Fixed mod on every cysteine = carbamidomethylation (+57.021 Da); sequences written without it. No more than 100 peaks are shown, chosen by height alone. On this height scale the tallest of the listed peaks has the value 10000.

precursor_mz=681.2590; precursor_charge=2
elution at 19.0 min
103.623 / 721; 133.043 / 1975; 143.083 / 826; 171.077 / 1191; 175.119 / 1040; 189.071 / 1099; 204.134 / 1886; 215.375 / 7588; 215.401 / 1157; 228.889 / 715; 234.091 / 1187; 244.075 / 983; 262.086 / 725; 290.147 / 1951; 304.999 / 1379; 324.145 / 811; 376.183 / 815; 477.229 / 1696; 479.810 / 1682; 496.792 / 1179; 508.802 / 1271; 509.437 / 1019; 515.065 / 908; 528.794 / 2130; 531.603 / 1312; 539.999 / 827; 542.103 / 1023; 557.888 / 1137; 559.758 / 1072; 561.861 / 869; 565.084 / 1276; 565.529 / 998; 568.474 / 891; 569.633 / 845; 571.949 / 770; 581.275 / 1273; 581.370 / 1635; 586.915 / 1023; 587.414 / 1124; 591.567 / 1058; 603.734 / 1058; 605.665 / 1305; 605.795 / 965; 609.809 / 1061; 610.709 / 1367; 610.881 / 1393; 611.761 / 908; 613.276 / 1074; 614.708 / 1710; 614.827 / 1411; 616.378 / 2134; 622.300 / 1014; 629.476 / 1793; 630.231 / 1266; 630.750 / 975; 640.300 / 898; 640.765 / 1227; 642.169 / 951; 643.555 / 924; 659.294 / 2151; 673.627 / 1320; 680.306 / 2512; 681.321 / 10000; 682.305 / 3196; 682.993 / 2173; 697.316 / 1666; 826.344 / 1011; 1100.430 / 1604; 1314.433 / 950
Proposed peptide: CTCNEGYTGDGK (confidence 99%)
PTMs: only the fixed ones
Monoisotopic mass: 1360.5024 Da
Precursor mass error: +0.8 ppm
Matched intensity: 13%
Bond coverage: 6 of 11
Observed mass: 1360.503 Da
Order not fixed by the main ion series: C1-T2, C3-E5, G9-D10, G11-K12
Annotation: 133.043 (a1), 204.134 (y2), 234.091 (a2), 244.075 (b2-18), 262.086 (b2), 376.183 (y4), 477.229 (y5), 640.300 (y6), 697.316 (y7), 1100.430 (y10)

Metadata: Peptides were generated by digestion with trypsin. Mass spectrometer: Q Exactive HF-X. Fragmentation method: HCD.